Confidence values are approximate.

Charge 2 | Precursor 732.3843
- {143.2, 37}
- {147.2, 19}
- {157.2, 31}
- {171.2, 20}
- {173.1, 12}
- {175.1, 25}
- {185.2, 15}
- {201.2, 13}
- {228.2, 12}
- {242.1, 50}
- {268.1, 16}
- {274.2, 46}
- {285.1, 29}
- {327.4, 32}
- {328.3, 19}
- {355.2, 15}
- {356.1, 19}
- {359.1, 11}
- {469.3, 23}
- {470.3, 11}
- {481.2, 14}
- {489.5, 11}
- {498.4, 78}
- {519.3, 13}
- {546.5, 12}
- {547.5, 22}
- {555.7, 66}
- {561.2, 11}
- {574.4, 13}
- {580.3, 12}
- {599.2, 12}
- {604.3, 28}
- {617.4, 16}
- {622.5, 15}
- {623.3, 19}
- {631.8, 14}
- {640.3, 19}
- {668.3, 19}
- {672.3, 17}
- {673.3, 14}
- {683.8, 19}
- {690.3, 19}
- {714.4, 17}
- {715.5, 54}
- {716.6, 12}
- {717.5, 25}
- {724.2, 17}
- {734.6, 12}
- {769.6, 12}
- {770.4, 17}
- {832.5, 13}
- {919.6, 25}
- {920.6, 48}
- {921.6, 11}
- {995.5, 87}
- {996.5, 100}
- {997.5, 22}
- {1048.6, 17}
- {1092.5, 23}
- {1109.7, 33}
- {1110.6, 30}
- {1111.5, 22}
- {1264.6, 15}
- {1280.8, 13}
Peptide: AIGINPETHQEVR
Conf.: 99%
Mods: none | Monoisotopic mass: 1462.7528 Da | Precursor mass error: +0.8 ppm | Intensity explained: 34% | Neutral mass: 1462.754 Da | Order not fixed by the main ion series: A1-I2, P6-T8, H9-E11
Fragment ions:
| m/z | ion |
|---|---|
| 995.5 | y8 |
| 498.4 | y8++ |
| 555.7 | y9++ |
| 242.1 | b3 |
| 274.2 | y2 |
| 1109.7 | y9 |
| 157.2 | a2 |
| 175.1 | y1 |
| 1092.5 | y9-NH3 |
| 469.3 | b5 |
| 640.3 | y11++ |
| 668.3 | y5 |
| 355.2 | b4 |
| 185.2 | b2 |

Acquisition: The biological material was derived from Methylorubrum extorquens PA1. Recorded for this sample: strain: PA1; material: bacterial cells. The protein sample was treated with trypsin for digestion. The instrument was Orbitrap Fusion, and the fragmentation method was HCD. Fragment m/z values are accurate only to about 0.5.